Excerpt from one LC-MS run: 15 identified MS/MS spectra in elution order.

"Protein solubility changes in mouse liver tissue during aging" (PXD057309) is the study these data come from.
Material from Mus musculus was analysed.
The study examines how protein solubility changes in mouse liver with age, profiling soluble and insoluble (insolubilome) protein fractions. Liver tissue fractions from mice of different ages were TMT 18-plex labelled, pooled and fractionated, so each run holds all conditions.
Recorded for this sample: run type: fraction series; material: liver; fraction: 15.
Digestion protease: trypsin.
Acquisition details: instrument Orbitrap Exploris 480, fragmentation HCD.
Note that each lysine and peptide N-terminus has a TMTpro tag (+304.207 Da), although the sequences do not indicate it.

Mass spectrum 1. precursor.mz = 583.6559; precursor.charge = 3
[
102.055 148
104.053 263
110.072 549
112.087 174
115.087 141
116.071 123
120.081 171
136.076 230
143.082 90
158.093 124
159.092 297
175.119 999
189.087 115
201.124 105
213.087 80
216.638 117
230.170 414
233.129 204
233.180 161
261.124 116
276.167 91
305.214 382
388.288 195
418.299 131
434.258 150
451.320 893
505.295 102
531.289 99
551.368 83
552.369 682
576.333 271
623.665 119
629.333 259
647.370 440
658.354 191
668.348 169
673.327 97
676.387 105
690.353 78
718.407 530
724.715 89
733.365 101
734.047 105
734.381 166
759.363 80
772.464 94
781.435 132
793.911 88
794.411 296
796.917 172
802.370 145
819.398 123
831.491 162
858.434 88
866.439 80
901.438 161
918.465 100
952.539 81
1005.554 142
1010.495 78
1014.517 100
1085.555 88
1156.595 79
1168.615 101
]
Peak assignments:
102.055 → imm(E)
112.087 → imm(R-NH3)
158.093 → y(1)-NH3
175.119 → y(1)
216.638 → y(3)^2
305.214 → whole tag
434.258 → b(1)
505.295 → b(2)
576.333 → b(3)
647.370 → b(4)
658.354 → y(12)^2
673.327 → y(5)-NH3
690.353 → y(5)
718.407 → b(5)
802.370 → y(6)-NH3
819.398 → y(6)
831.491 → b(6)
901.438 → y(7)-NH3
918.465 → y(7)
1014.517 → y(8)-NH3
1085.555 → y(9)-NH3
1156.595 → y(10)-NH3
Ranked matches: {"EAAAALVEEETRR": "99%"}
Molecular formula: C67[13C]7H126N20[15N]2O26; Share of listed intensity explained: 38%; Bonds covered: 10 of 12

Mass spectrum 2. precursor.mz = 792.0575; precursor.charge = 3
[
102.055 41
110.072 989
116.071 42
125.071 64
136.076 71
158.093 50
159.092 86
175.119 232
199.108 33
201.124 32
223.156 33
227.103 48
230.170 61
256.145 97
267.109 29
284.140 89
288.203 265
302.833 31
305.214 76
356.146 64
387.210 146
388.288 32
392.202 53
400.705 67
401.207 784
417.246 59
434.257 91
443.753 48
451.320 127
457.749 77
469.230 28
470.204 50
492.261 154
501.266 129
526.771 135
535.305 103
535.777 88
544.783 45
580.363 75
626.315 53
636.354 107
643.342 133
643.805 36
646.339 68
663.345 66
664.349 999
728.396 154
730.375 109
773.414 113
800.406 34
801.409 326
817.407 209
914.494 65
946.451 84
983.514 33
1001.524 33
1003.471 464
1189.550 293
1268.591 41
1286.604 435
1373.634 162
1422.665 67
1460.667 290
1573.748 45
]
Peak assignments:
102.055 → imm(E)
110.072 → imm(H)
158.093 → y(1)-NH3
159.092 → imm(W)
175.119 → y(1)
199.108 → internal PE-CO
201.124 → internal IS
227.103 → internal PE
256.145 → internal PW-CO
267.109 → internal EH
284.140 → internal PW
288.203 → y(2)
305.214 → whole tag
356.146 → internal PEE
392.202 → b(4)-H2O^2
401.207 → b(4)^2
417.246 → y(3)
434.257 → b(1)
457.749 → b(5)^2
469.230 → internal PEEL
470.204 → internal PWGE
492.261 → b(6)-H2O^2
501.266 → b(6)^2
535.305 → b(2)
535.777 → b(7)-H2O^2
544.783 → b(7)^2
626.315 → y(5)-NH3
636.354 → a(3)
643.342 → y(5)
643.805 → y(11)^2
646.339 → b(3)-H2O
664.349 → b(3)
730.375 → y(6)
773.414 → a(4)
801.409 → b(4)
817.407 → y(7)
914.494 → b(5)
946.451 → y(8)
983.514 → b(6)-H2O
1001.524 → b(6)
1003.471 → y(9)
1189.550 → y(10)
1268.591 → y(11)-H2O
1286.604 → y(11)
1373.634 → y(12)
1460.667 → y(13)
1573.748 → y(14)
Ranked matches: {"ETEHISSPWGESSPEELR": "99%"}
Molecular formula: C96[13C]7H157N25[15N]2O37; Share of listed intensity explained: 86%; Bonds covered: 16 of 17

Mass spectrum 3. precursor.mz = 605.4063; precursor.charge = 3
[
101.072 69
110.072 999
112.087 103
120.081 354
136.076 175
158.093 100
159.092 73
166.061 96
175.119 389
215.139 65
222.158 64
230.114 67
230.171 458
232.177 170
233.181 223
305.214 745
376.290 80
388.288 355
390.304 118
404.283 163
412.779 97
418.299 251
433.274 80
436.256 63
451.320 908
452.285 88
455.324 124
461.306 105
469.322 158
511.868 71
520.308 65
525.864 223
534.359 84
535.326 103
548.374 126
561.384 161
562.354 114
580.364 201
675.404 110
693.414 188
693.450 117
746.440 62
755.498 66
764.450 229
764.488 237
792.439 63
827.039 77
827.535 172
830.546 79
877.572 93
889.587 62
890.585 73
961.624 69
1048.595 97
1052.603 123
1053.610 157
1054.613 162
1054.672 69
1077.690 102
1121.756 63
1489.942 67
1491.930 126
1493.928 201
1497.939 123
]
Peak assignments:
305.214 → whole tag
412.779 → b(2)^2
451.320 → y(1)
469.322 → b(3)^2
525.864 → b(4)^2
561.384 → b(5)^2
562.354 → y(2)-H2O
580.364 → y(2)
693.450 → y(3)
764.488 → y(4)
877.572 → y(5)
1077.690 → y(7)
1121.756 → b(5)
Ranked matches: {"KSLLALEK": "99%"}
Molecular formula: C65[13C]21H151N13[15N]6O21; Share of listed intensity explained: 30%; Bonds covered: 7 of 7

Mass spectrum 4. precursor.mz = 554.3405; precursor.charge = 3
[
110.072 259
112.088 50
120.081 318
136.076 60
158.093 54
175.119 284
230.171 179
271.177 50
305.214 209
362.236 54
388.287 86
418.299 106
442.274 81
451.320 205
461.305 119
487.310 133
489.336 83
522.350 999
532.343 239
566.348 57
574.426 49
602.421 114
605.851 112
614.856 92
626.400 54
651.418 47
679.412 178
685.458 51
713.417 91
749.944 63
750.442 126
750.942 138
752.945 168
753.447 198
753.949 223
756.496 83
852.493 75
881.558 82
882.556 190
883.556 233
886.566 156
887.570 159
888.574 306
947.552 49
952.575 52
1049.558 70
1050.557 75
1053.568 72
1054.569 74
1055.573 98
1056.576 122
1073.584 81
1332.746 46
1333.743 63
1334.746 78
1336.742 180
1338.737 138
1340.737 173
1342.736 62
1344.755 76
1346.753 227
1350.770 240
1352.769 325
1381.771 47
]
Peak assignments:
112.088 → imm(R-NH3)
120.081 → imm(F)
305.214 → whole tag
362.236 → b(1)
451.320 → y(1)
461.305 → b(2)
532.343 → b(3)
566.348 → y(2)
605.851 → b(8)^2
651.418 → a(4)
679.412 → b(4)
713.417 → y(3)
852.493 → y(4)-NH3
Ranked matches: {"GVAFIRFDK": "99%"}
Molecular formula: C66[13C]14H127N15[15N]4O18; Share of listed intensity explained: 20%; Bonds covered: 7 of 8

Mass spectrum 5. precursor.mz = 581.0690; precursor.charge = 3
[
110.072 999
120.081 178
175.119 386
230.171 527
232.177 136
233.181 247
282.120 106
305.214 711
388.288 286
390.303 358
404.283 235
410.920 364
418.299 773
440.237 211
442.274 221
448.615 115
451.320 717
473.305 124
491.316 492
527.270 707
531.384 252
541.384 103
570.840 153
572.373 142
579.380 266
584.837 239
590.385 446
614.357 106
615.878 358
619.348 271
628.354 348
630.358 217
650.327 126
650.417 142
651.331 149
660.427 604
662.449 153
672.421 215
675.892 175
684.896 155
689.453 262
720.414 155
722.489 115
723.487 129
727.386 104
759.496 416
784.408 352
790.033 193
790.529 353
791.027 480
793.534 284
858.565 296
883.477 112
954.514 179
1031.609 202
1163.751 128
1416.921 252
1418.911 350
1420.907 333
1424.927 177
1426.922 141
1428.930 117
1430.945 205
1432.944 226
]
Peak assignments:
305.214 → whole tag
390.303 → a(1)
418.299 → b(1)
451.320 → y(1)
531.384 → b(2)
541.384 → y(4)^2
660.427 → b(3)
662.449 → y(6)^2
759.496 → b(4)
858.565 → b(5)
Ranked matches: {"LIEVVKK": "90%"}
Molecular formula: C63[13C]21H148N12[15N]6O19; Share of listed intensity explained: 24%; Bonds covered: 6 of 6

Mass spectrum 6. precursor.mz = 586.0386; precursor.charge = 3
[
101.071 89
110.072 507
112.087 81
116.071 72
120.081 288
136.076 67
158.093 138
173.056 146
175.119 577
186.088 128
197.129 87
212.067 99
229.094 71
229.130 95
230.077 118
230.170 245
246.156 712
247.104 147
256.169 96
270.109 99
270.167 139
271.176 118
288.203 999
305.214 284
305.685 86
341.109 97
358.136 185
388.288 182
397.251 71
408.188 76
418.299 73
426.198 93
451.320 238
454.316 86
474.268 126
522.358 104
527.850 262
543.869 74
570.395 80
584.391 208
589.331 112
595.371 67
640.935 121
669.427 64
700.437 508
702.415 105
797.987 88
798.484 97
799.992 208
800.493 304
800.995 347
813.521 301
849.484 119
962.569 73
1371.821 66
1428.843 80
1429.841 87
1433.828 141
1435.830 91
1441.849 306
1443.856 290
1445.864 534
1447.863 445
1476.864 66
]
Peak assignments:
112.087 → imm(R-NH3)
120.081 → imm(F)
158.093 → y(1)-NH3
175.119 → y(1)
229.130 → y(2)-NH3
246.156 → y(2)
305.214 → whole tag
454.316 → b(3)^2
527.850 → b(4)^2
584.391 → b(5)^2
589.331 → y(5)
640.935 → b(6)^2
702.415 → y(6)
849.484 → y(7)
962.569 → y(8)
Ranked matches: {"GKLFILTEAR": "99%"}
Molecular formula: C69[13C]14H140N16[15N]4O20; Share of listed intensity explained: 27%; Bonds covered: 7 of 9

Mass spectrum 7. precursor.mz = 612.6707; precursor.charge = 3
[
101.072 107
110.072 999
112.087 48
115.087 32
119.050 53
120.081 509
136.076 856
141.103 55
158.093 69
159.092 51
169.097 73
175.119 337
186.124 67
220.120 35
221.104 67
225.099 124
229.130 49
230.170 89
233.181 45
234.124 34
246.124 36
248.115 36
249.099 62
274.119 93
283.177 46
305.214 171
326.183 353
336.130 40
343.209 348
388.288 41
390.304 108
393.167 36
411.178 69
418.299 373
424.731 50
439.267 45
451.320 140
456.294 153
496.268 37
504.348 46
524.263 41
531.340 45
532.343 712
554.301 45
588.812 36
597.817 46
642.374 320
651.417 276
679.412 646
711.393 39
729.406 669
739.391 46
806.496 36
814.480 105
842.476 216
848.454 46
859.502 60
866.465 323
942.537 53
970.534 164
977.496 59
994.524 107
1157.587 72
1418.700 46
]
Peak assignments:
101.072 → imm(Q)
110.072 → imm(H)
112.087 → imm(R-NH3)
120.081 → imm(F)
136.076 → imm(Y)
141.103 → internal PA-CO
158.093 → y(1)-NH3
159.092 → imm(W)
169.097 → internal PA
175.119 → y(1)
225.099 → internal HS
229.130 → y(2)-NH3
246.124 → internal SW-CO
274.119 → internal SW
305.214 → whole tag
326.183 → y(3)-NH3
343.209 → y(3)
390.304 → a(1)
393.167 → internal HSW-H2O
411.178 → internal HSW
418.299 → b(1)
424.731 → y(7)-H2O^2
439.267 → y(4)-NH3
456.294 → y(4)
504.348 → a(2)
524.263 → internal HSWL
532.343 → b(2)
554.301 → b(6)^2
588.812 → b(7)-H2O^2
597.817 → b(7)^2
642.374 → y(5)
651.417 → a(3)
679.412 → b(3)
711.393 → y(6)-H2O
729.406 → y(6)
814.480 → a(4)
842.476 → b(4)
848.454 → y(7)-H2O
866.465 → y(7)
942.537 → a(5)
970.534 → b(5)
977.496 → y(8)-NH3
994.524 → y(8)
1157.587 → y(9)
1418.700 → y(11)
Ranked matches: {"LNFYQHSWLPAR": "99%"}
Molecular formula: C81[13C]7H127N21[15N]2O20; Share of listed intensity explained: 90%; Bonds covered: 10 of 11

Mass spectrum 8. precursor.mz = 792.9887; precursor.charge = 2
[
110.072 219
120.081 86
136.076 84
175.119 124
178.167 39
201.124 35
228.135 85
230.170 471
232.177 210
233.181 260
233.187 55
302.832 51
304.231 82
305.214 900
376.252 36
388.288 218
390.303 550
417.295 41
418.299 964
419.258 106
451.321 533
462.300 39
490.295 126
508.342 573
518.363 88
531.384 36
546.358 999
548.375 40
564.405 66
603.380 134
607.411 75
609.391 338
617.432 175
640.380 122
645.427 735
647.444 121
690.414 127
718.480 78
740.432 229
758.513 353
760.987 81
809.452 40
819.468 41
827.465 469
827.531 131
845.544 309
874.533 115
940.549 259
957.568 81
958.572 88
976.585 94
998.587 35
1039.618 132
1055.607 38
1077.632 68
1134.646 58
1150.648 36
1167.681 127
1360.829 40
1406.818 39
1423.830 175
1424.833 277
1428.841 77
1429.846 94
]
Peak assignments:
201.124 → internal LS
228.135 → internal QV
305.214 → whole tag
390.303 → a(1)
418.299 → b(1)
451.321 → y(1)
508.342 → y(2)
518.363 → a(2)
546.358 → b(2)
609.391 → y(3)
617.432 → a(3)
645.427 → b(3)
740.432 → y(4)
758.513 → b(4)
809.452 → y(5)-H2O
827.465 → y(5)
827.531 → b(5)-H2O
845.544 → b(5)
940.549 → y(6)
958.572 → b(6)-H2O
976.585 → b(6)
1039.618 → y(7)
1077.632 → b(7)
1134.646 → b(8)
1150.648 → y(8)-NH3
1167.681 → y(8)
Ranked matches: {"IQVLSMTGK": "99%"}
Molecular formula: C58[13C]14H127N13[15N]4O19S; Share of listed intensity explained: 67%; Bonds covered: 8 of 8

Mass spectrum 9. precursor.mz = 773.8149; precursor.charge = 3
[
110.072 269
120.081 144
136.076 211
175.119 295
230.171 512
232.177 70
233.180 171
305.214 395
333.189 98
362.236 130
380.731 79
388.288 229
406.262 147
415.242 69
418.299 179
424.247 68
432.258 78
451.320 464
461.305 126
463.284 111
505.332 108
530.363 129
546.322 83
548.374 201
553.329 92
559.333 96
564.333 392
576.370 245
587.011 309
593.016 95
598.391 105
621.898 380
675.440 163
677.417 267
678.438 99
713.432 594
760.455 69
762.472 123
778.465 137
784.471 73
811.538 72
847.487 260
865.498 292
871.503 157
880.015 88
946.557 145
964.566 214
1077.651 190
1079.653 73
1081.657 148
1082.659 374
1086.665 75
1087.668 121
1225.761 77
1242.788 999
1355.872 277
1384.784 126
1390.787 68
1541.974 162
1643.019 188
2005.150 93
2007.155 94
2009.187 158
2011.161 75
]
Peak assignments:
175.119 → y(1)
305.214 → whole tag
333.189 → y(3)
362.236 → b(1)
432.258 → y(4)
463.284 → b(2)
530.363 → internal PK
546.322 → b(3)-H2O
564.333 → b(3)
621.898 → y(9)^2
677.417 → b(4)
678.438 → y(10)^2
713.432 → y(7)
760.455 → b(5)-H2O
778.465 → b(5)
811.538 → internal PKPAL
847.487 → b(6)-H2O
865.498 → b(6)
946.557 → b(7)-H2O
964.566 → b(7)
1077.651 → b(8)
1225.761 → y(9)-NH3
1242.788 → y(9)
1355.872 → y(10)
1541.974 → y(12)
1643.019 → y(13)
Ranked matches: {"GTTITSVLPKPALVASR": "99%"}
Molecular formula: C92[13C]14H185N23[15N]4O29; Share of listed intensity explained: 51%; Bonds covered: 12 of 16

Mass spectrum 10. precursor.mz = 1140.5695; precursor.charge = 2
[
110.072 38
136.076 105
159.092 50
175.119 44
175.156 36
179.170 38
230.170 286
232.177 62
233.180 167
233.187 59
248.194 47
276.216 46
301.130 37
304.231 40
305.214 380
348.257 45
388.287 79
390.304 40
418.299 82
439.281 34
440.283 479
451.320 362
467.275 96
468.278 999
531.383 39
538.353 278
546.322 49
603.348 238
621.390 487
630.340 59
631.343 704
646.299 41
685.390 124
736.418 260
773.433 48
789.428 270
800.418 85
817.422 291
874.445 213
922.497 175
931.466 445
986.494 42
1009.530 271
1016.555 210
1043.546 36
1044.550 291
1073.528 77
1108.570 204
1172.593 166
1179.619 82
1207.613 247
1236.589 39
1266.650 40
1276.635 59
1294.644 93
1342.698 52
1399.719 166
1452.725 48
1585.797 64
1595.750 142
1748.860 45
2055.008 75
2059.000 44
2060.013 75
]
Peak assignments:
136.076 → imm(Y)
159.092 → imm(W)
301.130 → internal WGG
305.214 → whole tag
440.283 → a(1)
451.320 → y(1)
468.278 → b(1)
538.353 → y(2)
603.348 → a(2)
621.390 → y(3)-CH4SO
631.343 → b(2)
685.390 → y(3)
736.418 → y(4)-CH4SO
789.428 → a(3)
800.418 → y(4)
817.422 → b(3)
874.445 → b(4)
922.497 → y(5)-CH4SO
931.466 → b(5)
986.494 → y(5)
1009.530 → y(6)-CH4SO
1016.555 → a(6)
1044.550 → b(6)
1073.528 → y(6)
1108.570 → prec-CH4SO^2
1172.593 → y(7)-CH4SO
1179.619 → a(7)
1207.613 → b(7)
1236.589 → y(7)
1266.650 → a(8)
1276.635 → b(8)-H2O
1294.644 → b(8)
1342.698 → y(9)-CH4SO
1399.719 → y(10)-CH4SO
1585.797 → y(11)-CH4SO
1595.750 → b(10)
1748.860 → y(12)-CH4SO
Ranked matches: {"YYWGGLYSWDM(ox)SK": "99%"}
Molecular formula: C96[13C]14H152N18[15N]4O28S; Share of listed intensity explained: 83%; Bonds covered: 12 of 12

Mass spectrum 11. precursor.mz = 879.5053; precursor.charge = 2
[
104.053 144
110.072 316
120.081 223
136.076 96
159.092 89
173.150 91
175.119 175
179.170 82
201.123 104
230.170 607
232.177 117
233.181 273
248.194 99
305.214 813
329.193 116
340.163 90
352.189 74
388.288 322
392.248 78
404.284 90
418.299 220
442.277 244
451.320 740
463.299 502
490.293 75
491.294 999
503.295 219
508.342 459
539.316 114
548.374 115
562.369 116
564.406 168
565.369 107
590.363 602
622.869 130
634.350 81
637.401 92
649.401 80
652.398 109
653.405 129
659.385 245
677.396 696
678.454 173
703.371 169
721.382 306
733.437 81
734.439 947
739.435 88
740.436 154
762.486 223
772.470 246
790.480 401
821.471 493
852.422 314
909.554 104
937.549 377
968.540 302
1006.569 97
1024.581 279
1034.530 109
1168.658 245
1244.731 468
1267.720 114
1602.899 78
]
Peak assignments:
120.081 → imm(F)
159.092 → imm(W)
201.123 → internal SI
305.214 → whole tag
451.320 → y(1)
463.299 → a(1)
491.294 → b(1)
508.342 → y(2)
562.369 → a(2)
590.363 → b(2)
649.401 → a(3)
659.385 → b(3)-H2O
677.396 → b(3)
734.439 → y(4)
762.486 → a(4)
772.470 → b(4)-H2O
790.480 → b(4)
821.471 → y(5)
909.554 → a(5)
937.549 → b(5)
968.540 → y(6)
1006.569 → b(6)-H2O
1024.581 → b(6)
1168.658 → y(8)
1267.720 → y(9)
Ranked matches: {"WVSIFSPEGK": "90%"}
Molecular formula: C71[13C]14H130N14[15N]4O21; Share of listed intensity explained: 59%; Bonds covered: 8 of 9

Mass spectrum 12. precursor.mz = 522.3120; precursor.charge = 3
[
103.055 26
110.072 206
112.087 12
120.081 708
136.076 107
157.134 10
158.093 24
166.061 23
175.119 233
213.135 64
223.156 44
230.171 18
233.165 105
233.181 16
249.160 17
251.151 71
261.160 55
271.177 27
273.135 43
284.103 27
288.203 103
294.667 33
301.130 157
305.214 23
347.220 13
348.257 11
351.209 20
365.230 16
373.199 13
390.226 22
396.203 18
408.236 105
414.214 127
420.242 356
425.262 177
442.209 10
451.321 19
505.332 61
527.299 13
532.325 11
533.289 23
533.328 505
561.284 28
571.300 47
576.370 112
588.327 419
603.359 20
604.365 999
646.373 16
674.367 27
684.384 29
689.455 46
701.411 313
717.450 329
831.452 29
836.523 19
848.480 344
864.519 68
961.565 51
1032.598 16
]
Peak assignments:
110.072 → imm(H)
112.087 → imm(R-NH3)
120.081 → imm(F)
136.076 → imm(Y)
158.093 → y(1)-NH3
175.119 → y(1)
213.135 → y(3)^2
223.156 → internal HL-CO
233.165 → internal IF-CO
251.151 → internal HL
261.160 → internal IF
271.177 → y(2)-NH3
273.135 → internal YH-CO
288.203 → y(2)
294.667 → y(4)^2
301.130 → internal YH
305.214 → whole tag
351.209 → y(5)^2
408.236 → y(3)-NH3
414.214 → internal LYH
420.242 → b(1)
425.262 → y(3)
505.332 → a(2)
527.299 → internal LYHL
533.328 → b(2)
561.284 → internal FLYH
571.300 → y(4)-NH3
576.370 → a(3)
588.327 → y(4)
604.365 → b(3)
684.384 → y(5)-NH3
689.455 → a(4)
701.411 → y(5)
717.450 → b(4)
831.452 → y(6)-NH3
836.523 → a(5)
848.480 → y(6)
864.519 → b(5)
961.565 → y(7)
1032.598 → y(8)
Ranked matches: {"DLAIFLYHLR": "99%"}
Molecular formula: C69[13C]7H118N16[15N]2O17; Share of listed intensity explained: 95%; Bonds covered: 9 of 9

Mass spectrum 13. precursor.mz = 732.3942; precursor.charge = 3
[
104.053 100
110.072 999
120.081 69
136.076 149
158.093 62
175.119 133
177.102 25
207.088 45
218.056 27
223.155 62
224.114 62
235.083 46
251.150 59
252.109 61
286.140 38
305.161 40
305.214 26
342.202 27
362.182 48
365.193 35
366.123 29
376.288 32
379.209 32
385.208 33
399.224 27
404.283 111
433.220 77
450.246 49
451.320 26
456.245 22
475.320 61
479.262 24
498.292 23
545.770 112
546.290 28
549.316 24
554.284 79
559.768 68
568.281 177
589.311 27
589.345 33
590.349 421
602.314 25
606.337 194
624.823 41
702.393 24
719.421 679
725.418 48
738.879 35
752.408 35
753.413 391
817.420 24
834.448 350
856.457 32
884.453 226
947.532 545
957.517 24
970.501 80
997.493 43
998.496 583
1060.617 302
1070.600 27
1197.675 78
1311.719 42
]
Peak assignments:
104.053 → imm(M)
110.072 → imm(H)
120.081 → imm(F)
136.076 → imm(Y)
158.093 → y(1)-NH3
175.119 → y(1)
223.155 → internal HL-CO
224.114 → internal NH-CO
251.150 → internal HL
252.109 → internal NH
286.140 → internal DIG
305.161 → y(2)-NH3
305.214 → whole tag
342.202 → internal LID
362.182 → y(3)-NH3
365.193 → internal NHL
376.288 → a(1)
379.209 → y(3)
385.208 → internal DIGV
399.224 → internal IDIG
404.283 → b(1)
433.220 → y(4)-NH3
450.246 → y(4)
475.320 → b(2)
479.262 → internal HLID
549.316 → y(5)
559.768 → b(7)-NH3^2
568.281 → b(7)^2
589.311 → y(6)-NH3
590.349 → b(3)
606.337 → y(6)
624.823 → b(8)^2
702.393 → y(7)-NH3
719.421 → y(7)
725.418 → a(4)
738.879 → b(10)^2
753.413 → b(4)
817.420 → y(8)-NH3
834.448 → y(8)
856.457 → a(5)
884.453 → b(5)
947.532 → y(9)
970.501 → a(6)
998.496 → b(6)
1060.617 → y(10)
1197.675 → y(11)
1311.719 → y(12)
Ranked matches: {"VADYMNHLIDIGVAGFR": "99%"}
Molecular formula: C93[13C]7H156N24[15N]2O27S; Share of listed intensity explained: 91%; Bonds covered: 15 of 16

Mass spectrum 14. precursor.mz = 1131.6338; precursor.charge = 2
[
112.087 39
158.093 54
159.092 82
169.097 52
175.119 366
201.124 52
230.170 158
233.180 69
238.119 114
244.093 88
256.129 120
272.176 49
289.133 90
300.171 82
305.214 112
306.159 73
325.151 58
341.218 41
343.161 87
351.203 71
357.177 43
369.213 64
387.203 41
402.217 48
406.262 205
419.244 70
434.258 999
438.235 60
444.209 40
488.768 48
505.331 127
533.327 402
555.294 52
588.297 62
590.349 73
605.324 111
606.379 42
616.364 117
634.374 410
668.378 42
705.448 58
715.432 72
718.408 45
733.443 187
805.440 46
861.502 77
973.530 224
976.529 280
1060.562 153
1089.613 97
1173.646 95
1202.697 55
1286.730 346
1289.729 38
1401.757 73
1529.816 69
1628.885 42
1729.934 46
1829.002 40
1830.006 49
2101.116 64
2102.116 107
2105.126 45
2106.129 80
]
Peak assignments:
112.087 → imm(R-NH3)
158.093 → y(1)-NH3
159.092 → imm(W)
169.097 → internal PA
175.119 → y(1)
201.124 → internal VT
238.119 → internal SPA-H2O
244.093 → internal QD
256.129 → internal SPA
272.176 → internal IW-CO
289.133 → y(2)-NH3
300.171 → internal IW
305.214 → whole tag
306.159 → y(2)
343.161 → internal VQD
357.177 → internal QDL
369.213 → internal LSPA
387.203 → internal SIW
402.217 → y(3)-NH3
406.262 → a(1)
419.244 → y(3)
434.258 → b(1)
444.209 → internal TVQD
505.331 → a(2)
533.327 → b(2)
555.294 → internal PASIW
588.297 → y(4)-NH3
605.324 → y(4)
606.379 → a(3)
616.364 → b(3)-H2O
634.374 → b(3)
668.378 → internal PASIWL
705.448 → a(4)
715.432 → b(4)-H2O
718.408 → y(5)
733.443 → b(4)
805.440 → y(6)
861.502 → b(5)
973.530 → y(8)
976.529 → b(6)
1060.562 → y(9)
1089.613 → b(7)
1173.646 → y(10)
1202.697 → b(8)
1286.730 → y(11)
1289.729 → b(9)
1401.757 → y(12)
1529.816 → y(13)
1628.885 → y(14)
1729.934 → y(15)
1829.002 → y(16)
1830.006 → y(16) M+1
Ranked matches: {"EVTVQDLLSPASIWLMR": "99%"}
Molecular formula: C96[13C]7H169N23[15N]2O29S; Share of listed intensity explained: 88%; Bonds covered: 15 of 16

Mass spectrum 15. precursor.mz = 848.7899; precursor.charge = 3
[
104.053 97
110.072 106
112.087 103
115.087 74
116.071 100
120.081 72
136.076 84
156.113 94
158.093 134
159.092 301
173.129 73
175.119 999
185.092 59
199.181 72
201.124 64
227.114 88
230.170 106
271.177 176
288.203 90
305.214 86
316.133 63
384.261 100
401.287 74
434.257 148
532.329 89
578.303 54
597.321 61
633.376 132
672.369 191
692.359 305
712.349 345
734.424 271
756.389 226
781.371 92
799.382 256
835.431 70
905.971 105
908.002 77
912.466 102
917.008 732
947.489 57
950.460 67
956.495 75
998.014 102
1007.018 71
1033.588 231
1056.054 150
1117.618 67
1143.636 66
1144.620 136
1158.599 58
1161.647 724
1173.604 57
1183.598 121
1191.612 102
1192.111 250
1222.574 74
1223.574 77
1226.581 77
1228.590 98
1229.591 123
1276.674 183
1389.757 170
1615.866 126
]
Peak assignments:
104.053 → imm(M)
112.087 → imm(R-NH3)
136.076 → imm(Y)
158.093 → y(1)-NH3
159.092 → imm(W)
173.129 → internal SI-CO
175.119 → y(1)
201.124 → internal SI
271.177 → y(2)-NH3
288.203 → y(2)
305.214 → whole tag
384.261 → y(3)-NH3
401.287 → y(3)
434.257 → b(1)
532.329 → y(4)
578.303 → b(7)^2
597.321 → b(2)
633.376 → y(5)
692.359 → b(9)^2
712.349 → b(3)
734.424 → y(6)
756.389 → b(10)^2
781.371 → b(4)-H2O
799.382 → b(4)
905.971 → b(12)^2
908.002 → y(15)-H2O^2
912.466 → b(5)
917.008 → y(15)^2
947.489 → b(13)-H2O^2
956.495 → b(13)^2
998.014 → b(14)-H2O^2
1007.018 → b(14)^2
1033.588 → y(8)
1056.054 → y(17)^2
1143.636 → y(9)-H2O
1144.620 → y(9)-NH3
1161.647 → y(9)
1276.674 → y(10)
1389.757 → y(11)
1615.866 → y(13)-NH3
Ranked matches: {"EYDSISRLDQWLTTMLLR": "99%"}
Molecular formula: C107[13C]7H183N27[15N]2O34S; Share of listed intensity explained: 77%; Bonds covered: 15 of 17